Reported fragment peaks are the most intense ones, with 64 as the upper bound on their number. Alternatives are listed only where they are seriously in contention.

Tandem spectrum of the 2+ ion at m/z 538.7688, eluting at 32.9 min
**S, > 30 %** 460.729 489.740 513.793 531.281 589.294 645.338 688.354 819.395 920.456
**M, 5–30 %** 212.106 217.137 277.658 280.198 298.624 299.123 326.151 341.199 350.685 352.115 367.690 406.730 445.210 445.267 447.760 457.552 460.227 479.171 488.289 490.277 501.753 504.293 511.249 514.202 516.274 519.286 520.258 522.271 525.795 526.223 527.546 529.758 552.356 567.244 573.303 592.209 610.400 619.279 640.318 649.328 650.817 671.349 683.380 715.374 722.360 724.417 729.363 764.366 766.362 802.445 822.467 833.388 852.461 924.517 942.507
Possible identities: {"GVTMVDEGIR": "strong"}
Formula: C44H77N13O16S; Precursor error: -9.4 ppm; Bond coverage: 4 of 9; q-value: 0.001
Fragment assignments: y_8^2 (460.729); y_9-NH3^2 (501.753); y_5 (589.294); y_6-NH3 (671.349); y_6 (688.354); y_7 (819.395); y_8 (920.456)

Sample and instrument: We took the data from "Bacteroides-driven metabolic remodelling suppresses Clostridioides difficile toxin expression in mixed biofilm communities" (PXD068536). Sample: Phocaeicola dorei CL02T00C15. The study asks how Bacteroides species change Clostridioides difficile toxin expression in mixed biofilms. Proteomics compares Phocaeicola (Bacteroides) dorei biofilms grown alone with biofilms co-cultured with C. difficile, three biological replicates each. Recorded for this sample: strain: CL02T00C15; medium: SAB+ broth. Proteolytic enzyme: trypsin. Data acquired on timsTOF Pro.